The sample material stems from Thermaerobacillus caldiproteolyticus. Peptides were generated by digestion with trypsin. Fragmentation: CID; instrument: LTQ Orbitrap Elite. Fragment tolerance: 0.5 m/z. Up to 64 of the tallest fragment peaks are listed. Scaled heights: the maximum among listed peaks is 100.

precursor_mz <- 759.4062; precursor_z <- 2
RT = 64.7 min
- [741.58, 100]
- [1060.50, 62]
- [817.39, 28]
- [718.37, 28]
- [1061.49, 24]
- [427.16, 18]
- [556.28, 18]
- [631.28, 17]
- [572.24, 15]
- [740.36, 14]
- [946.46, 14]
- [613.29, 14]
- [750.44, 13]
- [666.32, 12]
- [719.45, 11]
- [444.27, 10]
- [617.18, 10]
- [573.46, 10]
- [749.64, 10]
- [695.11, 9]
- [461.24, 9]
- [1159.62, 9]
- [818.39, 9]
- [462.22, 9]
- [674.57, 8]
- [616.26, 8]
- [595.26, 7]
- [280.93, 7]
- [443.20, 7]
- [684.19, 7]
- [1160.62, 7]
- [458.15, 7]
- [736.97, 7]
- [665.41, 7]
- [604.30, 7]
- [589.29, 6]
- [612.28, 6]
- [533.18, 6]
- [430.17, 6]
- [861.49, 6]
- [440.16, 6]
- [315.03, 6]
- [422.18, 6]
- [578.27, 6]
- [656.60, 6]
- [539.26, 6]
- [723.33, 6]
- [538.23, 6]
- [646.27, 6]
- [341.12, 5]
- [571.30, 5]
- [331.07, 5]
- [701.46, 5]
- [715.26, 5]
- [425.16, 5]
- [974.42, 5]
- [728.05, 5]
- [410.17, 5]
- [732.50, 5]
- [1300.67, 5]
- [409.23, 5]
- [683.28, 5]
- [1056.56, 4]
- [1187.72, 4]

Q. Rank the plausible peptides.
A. VASTVNEVNAAMIAK [99%]

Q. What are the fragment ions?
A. y4 at 462.22, y5 at 533.18, y6 at 604.30, y7 at 718.37, y8 at 817.39, y8++ at 409.23, y9 at 946.46, y10 at 1060.50, y11 at 1159.62, y12++ at 631.28, b5 at 458.15, b6 at 572.24, b11 at 1056.56, b13 at 1300.67, y4-H2O at 444.27, b4-H2O at 341.12, b5-H2O at 440.16, b7-H2O at 683.28, b7-NH3 at 684.19, a5 at 430.17, p-H2O++ at 750.44, y7 iso1 at 719.45, y8 iso1 at 818.39, y10 iso1 at 1061.49, y11 iso1 at 1160.62

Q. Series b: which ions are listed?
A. b5, b6, b11 and b13.

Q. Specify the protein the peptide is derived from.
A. D-3-phosphoglycerate dehydrogenase (HNR31_000011, A0A7V9Z395), residues 376 to 390.